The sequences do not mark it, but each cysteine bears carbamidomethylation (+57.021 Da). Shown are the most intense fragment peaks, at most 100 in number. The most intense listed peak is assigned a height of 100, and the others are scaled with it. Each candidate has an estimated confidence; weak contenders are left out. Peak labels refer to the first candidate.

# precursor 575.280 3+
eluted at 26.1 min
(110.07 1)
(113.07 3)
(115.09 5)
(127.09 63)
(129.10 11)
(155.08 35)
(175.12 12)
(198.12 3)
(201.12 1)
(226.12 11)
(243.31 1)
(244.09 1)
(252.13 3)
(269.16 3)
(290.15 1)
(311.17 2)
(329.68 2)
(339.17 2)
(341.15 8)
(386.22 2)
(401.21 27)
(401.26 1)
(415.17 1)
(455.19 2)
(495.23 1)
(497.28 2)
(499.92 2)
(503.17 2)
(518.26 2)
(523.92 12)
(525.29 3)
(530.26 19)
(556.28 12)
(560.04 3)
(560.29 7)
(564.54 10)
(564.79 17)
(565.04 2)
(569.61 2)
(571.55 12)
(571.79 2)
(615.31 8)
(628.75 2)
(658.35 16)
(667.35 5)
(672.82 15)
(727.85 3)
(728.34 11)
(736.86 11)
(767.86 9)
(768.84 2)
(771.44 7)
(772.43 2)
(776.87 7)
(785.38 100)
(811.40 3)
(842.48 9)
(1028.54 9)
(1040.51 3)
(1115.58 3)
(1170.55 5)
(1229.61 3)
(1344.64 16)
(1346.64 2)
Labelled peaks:
127.09: a2
155.08: b2
175.12: y1
198.12: internal-PQ-CO
226.12: internal-PQ
244.09: internal-QD
252.13: b3
329.68: y5++
341.15: internal-PQD
386.22: y6++
401.21: y3
455.19: internal-PQDN
495.23: b5
523.92: y14+++
530.26: y4
556.28: y15+++
569.61: precursor-NH3+++
615.31: y11++
658.35: y5
672.82: y12++
727.85: y13-H2O++
728.34: y13-NH3++
736.86: y13++
771.44: y6
776.87: y14-NH3++
785.38: y14++
842.48: y7
1028.54: y9
1229.61: y11
1344.64: y12
Proposed peptides:
#1 GPPQDNSGEALKEPER, almost certain, 99%
Modifications: none | Formula: C71H114N22O28 | Calculated monoisotopic mass: 1722.8173 Da | Bond coverage: 12 of 15 | From protein: DENN domain-containing protein 2D (DENND2D, Q9H6A0) | Protein positions: 23-38

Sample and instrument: The sample is from Homo sapiens. Fragmentation used: HCD.